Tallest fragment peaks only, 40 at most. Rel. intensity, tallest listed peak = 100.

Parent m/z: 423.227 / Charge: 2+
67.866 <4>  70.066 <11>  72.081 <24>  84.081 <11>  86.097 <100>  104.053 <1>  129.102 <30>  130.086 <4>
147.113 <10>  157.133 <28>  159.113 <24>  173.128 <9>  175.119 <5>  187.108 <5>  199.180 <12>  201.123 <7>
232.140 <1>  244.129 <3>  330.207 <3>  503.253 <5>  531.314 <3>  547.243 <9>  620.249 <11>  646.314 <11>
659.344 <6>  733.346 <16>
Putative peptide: SVGVVGDGR, 99%
Modified residues: none
Monoisotopic mass: 844.4403 Da
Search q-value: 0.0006
Protein: GMP synthase [glutamine-hydrolyzing] (guaA, Q88P21)
Residues: 456-464
Taxon: Pseudomonas putida
Measured neutral mass: 844.439 Da
Fragment annotation:
67.866 <4>(unknown)  70.066 <11>(unknown)  72.081 <24>(imm V)  84.081 <11>(unknown)  86.097 <100>(unknown)  104.053 <1>(unknown)  129.102 <30>(unknown)  130.086 <4>(unknown)
147.113 <10>(unknown)  157.133 <28>(unknown)  159.113 <24>(a2)  173.128 <9>(unknown)  175.119 <5>(y1)  187.108 <5>(b2)  199.180 <12>(unknown)  201.123 <7>(unknown)
232.140 <1>(y2)  244.129 <3>(b3)  330.207 <3>(unknown)  503.253 <5>(y5)  531.314 <3>(unknown)  547.243 <9>(unknown)  620.249 <11>(unknown)  646.314 <11>(unknown)
659.344 <6>(y7)  733.346 <16>(unknown)

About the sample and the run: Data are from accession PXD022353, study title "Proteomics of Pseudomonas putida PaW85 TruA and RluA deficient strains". The sample was taken from Pseudomonas putida KT2440. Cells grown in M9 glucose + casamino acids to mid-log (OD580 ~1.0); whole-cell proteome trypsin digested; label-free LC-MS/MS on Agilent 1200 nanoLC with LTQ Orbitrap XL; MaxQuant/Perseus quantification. Sample conditions: strain: PaW85 (KT2440 isogenic); material: whole cells; genotype: rluA deletion; medium: M9 glucose + casamino acids; time: mid-log phase. The protein sample was treated with trypsin for digestion. Note that the instrument was LTQ Orbitrap XL.